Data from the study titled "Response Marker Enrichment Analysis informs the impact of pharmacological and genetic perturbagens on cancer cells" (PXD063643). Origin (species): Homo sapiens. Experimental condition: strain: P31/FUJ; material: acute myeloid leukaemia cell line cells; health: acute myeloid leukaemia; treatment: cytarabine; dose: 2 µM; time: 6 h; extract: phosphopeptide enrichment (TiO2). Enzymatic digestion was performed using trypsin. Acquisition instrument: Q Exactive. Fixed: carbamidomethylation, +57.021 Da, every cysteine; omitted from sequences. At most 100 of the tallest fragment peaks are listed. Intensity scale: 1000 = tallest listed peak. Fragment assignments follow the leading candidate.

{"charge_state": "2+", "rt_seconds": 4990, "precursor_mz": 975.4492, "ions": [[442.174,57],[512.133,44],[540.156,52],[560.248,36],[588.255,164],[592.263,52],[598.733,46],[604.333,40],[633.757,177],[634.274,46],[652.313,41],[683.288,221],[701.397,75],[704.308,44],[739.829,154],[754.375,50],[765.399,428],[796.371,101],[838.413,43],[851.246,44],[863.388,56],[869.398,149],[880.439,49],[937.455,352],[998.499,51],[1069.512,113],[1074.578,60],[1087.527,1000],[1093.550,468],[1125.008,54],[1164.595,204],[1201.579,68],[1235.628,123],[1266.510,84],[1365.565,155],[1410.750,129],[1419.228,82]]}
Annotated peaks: 442.174 (b5-H3PO4), 540.156 (b5), 592.263 (y7), 652.313 (b7-H3PO4), 765.399 (b8-H3PO4), 863.388 (b8), 1069.512 (y12-H2O), 1087.527 (y12), 1410.750 (y15)
Candidates, best first:
* M(ox)GS(ph)PAPLLPGDLLGGGSDSI, probability 0.60
* none of these, probability 0.40
Measured neutral mass: 1948.884 Da